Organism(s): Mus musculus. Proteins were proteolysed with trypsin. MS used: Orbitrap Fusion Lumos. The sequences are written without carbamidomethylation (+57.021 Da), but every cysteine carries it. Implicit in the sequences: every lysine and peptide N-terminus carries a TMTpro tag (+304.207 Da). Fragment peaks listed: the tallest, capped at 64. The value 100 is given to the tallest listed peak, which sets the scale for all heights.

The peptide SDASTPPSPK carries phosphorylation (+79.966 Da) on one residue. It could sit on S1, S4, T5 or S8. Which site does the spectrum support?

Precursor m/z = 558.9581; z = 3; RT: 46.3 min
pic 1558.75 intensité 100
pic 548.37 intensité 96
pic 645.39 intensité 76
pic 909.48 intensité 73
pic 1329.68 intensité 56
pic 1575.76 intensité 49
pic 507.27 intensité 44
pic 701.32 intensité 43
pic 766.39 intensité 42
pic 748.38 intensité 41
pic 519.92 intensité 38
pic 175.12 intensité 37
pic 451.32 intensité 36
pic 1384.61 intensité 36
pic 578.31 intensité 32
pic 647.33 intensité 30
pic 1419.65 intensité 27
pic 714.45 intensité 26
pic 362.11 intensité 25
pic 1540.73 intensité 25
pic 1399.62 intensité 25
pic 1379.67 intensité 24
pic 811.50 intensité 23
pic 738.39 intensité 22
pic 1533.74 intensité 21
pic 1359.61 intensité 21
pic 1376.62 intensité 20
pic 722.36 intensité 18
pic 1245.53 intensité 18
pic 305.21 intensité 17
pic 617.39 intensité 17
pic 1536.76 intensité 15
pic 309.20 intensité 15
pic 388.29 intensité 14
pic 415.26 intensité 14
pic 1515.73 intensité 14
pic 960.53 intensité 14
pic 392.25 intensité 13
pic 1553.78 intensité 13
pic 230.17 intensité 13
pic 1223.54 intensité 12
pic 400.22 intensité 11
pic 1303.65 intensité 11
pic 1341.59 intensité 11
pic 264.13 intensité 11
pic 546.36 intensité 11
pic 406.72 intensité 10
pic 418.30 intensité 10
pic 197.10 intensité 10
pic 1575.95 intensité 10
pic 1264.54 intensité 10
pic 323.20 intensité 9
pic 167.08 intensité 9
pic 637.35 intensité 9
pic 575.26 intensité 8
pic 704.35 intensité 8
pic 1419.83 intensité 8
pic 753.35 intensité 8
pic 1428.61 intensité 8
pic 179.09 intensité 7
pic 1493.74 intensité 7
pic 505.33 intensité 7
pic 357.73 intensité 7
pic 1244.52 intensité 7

Putting the modification on S8 matches y4(2+) at 406.72, b5 at 766.39 and y5 at 909.48; putting it on T5 does not. The fragment evidence, y4(2+) at 406.72, b5 at 766.39 and y5 at 909.48, agrees with S8 but not with S4. The signal assigned to b2 at 507.27, b5 at 766.39 and y5 at 909.48 is compatible with S8 and not with S1. Answer: S8 (SDASTPPS[Phospho]PK).

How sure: confident
Matched peaks:
cleaved tag	305.21
y3-H3PO4(2+)	309.20
y4-H3PO4(2+)	357.73
int(PPS[Phospho])	362.11
b1	392.25
y4(2+)	406.72
y1	451.32
b2	507.27
y2	548.37
b3	578.31
y3-H3PO4	617.39
b4-H2O	647.33
y4-H3PO4	714.45
a5	738.39
b5-H2O	748.38
b5	766.39
y5-H3PO4	811.50
y5	909.48